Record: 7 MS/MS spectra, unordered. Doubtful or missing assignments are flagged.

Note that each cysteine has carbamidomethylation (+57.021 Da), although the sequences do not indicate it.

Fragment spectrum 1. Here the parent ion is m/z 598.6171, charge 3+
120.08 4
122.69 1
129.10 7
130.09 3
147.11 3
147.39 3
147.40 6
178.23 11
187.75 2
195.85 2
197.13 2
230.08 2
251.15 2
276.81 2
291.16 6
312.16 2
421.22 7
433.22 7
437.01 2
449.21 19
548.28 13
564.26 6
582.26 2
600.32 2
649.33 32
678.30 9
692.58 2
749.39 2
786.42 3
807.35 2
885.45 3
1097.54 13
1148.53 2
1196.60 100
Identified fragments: Imm-F (120.08), y_1-H2O (129.10), y_1-NH3 (130.09), y_1 (147.11), b_3 (433.22), b_4 (564.26), b_5 (678.30), y_6 (786.42), b_6 (807.35)
Shortlist:
  REFMNENSFQNHLK (90%)
Molecular formula: C77H116N24O24S | Calculated mass: 1792.8315 Da | Share of listed intensity explained: 15% | Neutral mass: 1792.829 Da | Stretches of unproven order: R1-F3, N7-S8, F9-L13

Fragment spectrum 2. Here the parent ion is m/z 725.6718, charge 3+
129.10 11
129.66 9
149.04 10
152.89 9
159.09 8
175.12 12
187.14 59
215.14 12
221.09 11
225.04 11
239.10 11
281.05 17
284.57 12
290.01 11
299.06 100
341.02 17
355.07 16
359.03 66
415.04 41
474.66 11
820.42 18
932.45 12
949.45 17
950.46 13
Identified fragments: no ion series assigned
Shortlist: no peptide assigned
Neutral mass: 2173.994 Da

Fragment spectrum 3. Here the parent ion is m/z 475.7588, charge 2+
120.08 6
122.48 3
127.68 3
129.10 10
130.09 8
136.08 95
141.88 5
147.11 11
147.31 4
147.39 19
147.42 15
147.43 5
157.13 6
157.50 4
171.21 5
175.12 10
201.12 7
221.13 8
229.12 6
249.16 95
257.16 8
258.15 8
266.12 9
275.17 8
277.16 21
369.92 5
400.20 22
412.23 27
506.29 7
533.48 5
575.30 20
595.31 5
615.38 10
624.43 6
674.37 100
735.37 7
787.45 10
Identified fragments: no ion series assigned
Shortlist: no confident match
Neutral mass: 949.503 Da

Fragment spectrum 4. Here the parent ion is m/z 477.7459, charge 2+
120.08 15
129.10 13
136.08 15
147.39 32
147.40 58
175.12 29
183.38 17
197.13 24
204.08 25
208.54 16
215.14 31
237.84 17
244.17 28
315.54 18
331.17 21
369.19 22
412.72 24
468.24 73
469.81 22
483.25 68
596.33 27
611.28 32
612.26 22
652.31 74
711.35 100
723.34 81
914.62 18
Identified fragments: no ion series assigned
Shortlist: unknown
Neutral mass: 953.477 Da

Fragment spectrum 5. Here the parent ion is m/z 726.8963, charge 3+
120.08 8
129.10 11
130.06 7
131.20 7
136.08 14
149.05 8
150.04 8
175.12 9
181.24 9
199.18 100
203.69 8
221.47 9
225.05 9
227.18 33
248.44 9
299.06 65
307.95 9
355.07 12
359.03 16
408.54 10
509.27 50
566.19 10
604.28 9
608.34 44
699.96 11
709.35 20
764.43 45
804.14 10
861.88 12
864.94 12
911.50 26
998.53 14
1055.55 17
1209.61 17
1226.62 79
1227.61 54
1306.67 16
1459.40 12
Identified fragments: no ion series assigned
Shortlist: unknown
Neutral mass: 2177.667 Da

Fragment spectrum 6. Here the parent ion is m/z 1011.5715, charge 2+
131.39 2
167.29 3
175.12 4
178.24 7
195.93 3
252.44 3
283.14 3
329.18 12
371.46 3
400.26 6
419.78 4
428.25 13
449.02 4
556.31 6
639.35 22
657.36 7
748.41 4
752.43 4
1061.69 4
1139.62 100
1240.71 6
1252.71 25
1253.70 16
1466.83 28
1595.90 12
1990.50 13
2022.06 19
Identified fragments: no ion series assigned
Shortlist: no confident match
Neutral mass: 2021.128 Da

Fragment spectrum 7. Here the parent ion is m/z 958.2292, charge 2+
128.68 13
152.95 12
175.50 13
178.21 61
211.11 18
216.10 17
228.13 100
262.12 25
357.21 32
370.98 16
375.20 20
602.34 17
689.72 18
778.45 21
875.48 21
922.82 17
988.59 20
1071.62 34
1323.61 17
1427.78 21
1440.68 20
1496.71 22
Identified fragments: no ion series assigned
Shortlist: unassigned
Neutral mass: 1914.444 Da

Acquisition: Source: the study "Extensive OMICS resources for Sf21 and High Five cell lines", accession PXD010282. The study covers Spodoptera frugiperda and Trichoplusia ni. Proteolysis: trypsin. Fragments with a clear isotope pattern were recalculated as singly charged ions.